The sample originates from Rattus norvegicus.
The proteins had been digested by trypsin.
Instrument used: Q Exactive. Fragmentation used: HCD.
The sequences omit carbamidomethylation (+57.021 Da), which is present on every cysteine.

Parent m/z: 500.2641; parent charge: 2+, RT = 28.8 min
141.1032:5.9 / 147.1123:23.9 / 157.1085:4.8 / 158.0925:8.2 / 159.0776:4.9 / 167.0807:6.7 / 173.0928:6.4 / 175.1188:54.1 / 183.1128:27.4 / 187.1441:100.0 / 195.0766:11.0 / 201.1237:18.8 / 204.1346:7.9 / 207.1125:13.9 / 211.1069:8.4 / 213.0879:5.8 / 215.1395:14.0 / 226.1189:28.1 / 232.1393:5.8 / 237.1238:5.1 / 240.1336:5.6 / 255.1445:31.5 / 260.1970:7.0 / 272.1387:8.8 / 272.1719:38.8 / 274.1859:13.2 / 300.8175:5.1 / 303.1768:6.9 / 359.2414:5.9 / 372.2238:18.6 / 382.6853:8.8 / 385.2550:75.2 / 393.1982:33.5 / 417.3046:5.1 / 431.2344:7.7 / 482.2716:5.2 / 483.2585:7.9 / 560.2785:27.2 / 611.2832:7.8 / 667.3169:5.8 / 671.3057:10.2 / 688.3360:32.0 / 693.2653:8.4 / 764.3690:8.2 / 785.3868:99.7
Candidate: TLPQEQQR, almost certain
Mods: none | Formula: C41H70N14O15 | Calculated mass: 998.5145 Da | Explained intensity: 50% | Backbone bonds with an ion: 6 of 7 | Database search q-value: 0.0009 | Neutral mass: 998.514 Da
Fragment annotation:
157.11	y1-H2O
158.09	y1-NH3
175.12	y1
187.14	a2
215.14	b2
226.12	int. PQ
303.18	y2
393.20	y6^2
431.23	y3
560.28	y4
671.31	y5-NH3
688.34	y5
785.39	y6